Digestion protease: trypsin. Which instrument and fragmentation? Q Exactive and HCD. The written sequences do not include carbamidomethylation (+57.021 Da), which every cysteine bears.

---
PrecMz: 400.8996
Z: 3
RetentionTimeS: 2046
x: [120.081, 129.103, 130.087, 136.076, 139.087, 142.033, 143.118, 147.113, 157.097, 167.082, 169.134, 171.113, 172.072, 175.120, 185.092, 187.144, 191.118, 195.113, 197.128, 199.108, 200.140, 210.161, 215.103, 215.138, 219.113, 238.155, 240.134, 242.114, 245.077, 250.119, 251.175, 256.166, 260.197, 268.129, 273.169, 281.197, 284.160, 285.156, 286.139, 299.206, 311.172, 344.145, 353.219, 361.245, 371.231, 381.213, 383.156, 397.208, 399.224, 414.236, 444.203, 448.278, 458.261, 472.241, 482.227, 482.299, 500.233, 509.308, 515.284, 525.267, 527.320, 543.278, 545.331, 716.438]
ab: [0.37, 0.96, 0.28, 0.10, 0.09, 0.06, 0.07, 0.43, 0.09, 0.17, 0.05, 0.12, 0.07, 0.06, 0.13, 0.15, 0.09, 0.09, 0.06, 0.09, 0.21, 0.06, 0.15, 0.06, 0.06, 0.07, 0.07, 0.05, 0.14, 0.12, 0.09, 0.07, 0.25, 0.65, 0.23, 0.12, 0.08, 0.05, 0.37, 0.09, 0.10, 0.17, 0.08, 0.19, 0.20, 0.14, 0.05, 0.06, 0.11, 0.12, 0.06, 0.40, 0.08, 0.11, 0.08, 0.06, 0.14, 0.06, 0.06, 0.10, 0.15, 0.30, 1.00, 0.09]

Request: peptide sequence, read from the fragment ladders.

Given a precursor m/z of 400.8996 and a charge of 3+, the neutral mass equals 1199.677 Da.

y series, C-terminal residue first, counted from water plus a proton (19.018):
y1 147.113: +128.095 = K
y2 260.197: +113.084 = L/I
y3 361.245: +101.048 = T
y4 448.278: +87.033 = S
y5 545.331: +97.053 = P
Final y -> MH+: 655.35 = a stretch of undetermined residues

b series, N-terminal residue first, counted from a proton (1.007):
b2 200.140: +199.133 = maybe A + K; order not shown
b3 299.206: +99.066 = V
b4 414.236: +115.030 = D
b5 543.278: +129.042 = E

Across the two ladders, b 543.278 to the complement of y 545.331: 113.08 = L/I

That gives [gap 199.133]VDELPSTLK; these steps do not settle the rest. Mass does not tell L from I, so L stands for either.

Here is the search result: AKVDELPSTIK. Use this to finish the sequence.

199.133: AK, 199.132 by calculation
Its calculated mass is 1199.676 Da, and the precursor gives 1199.677.

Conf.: 99%
Interpreted peaks:
545.331: y5
129.103: y1-H2O
268.129: internal PST-H2O
147.113: y1
448.278: y4
286.139: internal PST
543.278: b5
130.087: y1-NH3
260.197: y2
273.169: y5^2
200.140: b2
361.245: y3
344.145: internal VDE
527.320: y5-H2O
281.197: b3-H2O
414.236: b4
472.241: internal KVDE
399.224: internal LPST
525.267: b5-H2O
199.108: b4-NH3^2
299.206: b3
515.284: a5
397.208: b4-NH3